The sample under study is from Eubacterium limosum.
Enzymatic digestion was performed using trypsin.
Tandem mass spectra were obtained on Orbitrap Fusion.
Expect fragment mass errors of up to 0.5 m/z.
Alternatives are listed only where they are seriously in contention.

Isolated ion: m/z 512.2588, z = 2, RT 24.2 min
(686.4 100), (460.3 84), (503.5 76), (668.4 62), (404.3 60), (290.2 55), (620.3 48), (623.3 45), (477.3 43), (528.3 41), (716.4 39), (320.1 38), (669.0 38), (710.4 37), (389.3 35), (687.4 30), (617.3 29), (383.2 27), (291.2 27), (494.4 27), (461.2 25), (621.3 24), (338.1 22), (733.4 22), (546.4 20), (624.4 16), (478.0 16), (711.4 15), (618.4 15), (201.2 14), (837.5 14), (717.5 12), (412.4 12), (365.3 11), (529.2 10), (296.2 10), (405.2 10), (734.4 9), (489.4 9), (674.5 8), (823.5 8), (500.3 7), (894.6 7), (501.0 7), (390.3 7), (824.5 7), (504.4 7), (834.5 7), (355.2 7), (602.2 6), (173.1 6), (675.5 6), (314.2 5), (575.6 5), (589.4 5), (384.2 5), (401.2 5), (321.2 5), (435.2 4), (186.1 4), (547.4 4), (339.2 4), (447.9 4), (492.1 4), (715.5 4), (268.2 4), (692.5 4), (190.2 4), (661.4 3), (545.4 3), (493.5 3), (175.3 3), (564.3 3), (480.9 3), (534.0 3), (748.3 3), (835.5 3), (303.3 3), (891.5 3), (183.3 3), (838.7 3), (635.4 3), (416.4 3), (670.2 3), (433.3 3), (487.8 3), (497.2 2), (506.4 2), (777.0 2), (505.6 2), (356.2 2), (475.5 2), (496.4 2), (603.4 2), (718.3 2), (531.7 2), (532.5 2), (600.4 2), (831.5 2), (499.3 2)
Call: EALSYAVDR (0.99)
Modified residues: none; Formula: C44H70N12O16; Precursor error: -0.2 ppm
Marked peaks: {"460.3": "y4", "503.5": "precursor-H2O^2", "290.2": "y2", "623.3": "y5", "716.4": "b7-H2O", "710.4": "y6", "389.3": "y3", "617.3": "b6-H2O", "383.2": "b4-H2O", "461.2": "y4 13C", "546.4": "b5-H2O", "624.4": "y5 13C", "711.4": "y6 13C", "618.4": "b6-H2O 13C", "201.2": "b2", "717.5": "b7-H2O 13C", "412.4": "y7^2", "296.2": "b3-H2O", "734.4": "b7", "823.5": "y7", "390.3": "y3 13C", "173.1": "a2", "314.2": "b3", "384.2": "b4-H2O 13C", "401.2": "b4", "547.4": "b5-H2O 13C", "564.3": "b5", "635.4": "b6"}